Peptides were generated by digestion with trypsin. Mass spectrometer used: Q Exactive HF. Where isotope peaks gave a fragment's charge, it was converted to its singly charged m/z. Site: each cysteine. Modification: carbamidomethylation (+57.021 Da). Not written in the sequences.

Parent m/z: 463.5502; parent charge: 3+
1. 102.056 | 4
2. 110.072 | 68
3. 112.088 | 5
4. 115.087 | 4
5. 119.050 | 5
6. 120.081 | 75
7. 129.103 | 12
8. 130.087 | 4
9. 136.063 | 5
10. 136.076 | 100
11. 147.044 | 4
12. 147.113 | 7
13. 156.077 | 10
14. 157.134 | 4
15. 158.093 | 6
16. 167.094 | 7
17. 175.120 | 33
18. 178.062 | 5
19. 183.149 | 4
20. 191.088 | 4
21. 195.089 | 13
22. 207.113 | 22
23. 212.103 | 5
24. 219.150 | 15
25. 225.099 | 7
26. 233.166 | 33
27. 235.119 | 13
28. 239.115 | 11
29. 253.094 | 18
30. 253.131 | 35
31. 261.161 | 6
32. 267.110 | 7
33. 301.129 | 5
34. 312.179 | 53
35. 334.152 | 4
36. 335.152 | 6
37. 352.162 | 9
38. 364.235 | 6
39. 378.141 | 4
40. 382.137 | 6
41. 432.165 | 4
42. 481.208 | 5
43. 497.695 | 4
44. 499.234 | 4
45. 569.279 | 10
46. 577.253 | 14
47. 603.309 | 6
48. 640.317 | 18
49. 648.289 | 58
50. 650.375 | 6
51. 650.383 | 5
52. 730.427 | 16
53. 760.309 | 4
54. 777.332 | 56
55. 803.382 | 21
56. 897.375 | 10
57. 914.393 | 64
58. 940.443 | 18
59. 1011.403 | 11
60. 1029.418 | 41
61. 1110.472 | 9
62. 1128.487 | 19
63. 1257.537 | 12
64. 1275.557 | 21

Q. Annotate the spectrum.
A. y1 175.120 | y2 335.152 | y3 2+ 225.099 | y4 577.253 | y5 648.289 | y6 777.332 | y7 914.393 | y8 1029.418 | y9 1128.487 | y10 1275.557 | b2 261.161 | y1-NH3 158.093 | y3-NH3 432.165 | y6-NH3 760.309 | y8-H2O 1011.403 | y9-H2O 1110.472 | y10-H2O 1257.537 | a2 233.166 | int(HE-CO) 239.115 | int(DH) 253.094 | int(HE) 267.110 | int(VDH) 352.162 | int(DHE) 382.137 | int(VDHE) 481.208 | int(FVDH) 499.234 | imm E 102.056 | imm H 110.072 | imm R-NH3 112.088 | imm F 120.081

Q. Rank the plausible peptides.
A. LFVDHEAQNCR
Conf.: 0.99

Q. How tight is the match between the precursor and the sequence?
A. The calculated value is m/z 463.5507, and the resulting error is -1.1 ppm.

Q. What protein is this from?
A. FeS cluster assembly protein SufD (sufD, A0ABY3Z9H1), residues 255 to 265.

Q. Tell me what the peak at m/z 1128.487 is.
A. m/z 1128.487 represents y9, namely the last 9 residues (VDHEAQNCR), charge 1+.

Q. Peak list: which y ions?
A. y1, y2, y3, y4, y5, y6, y7, y8, y9 and y10.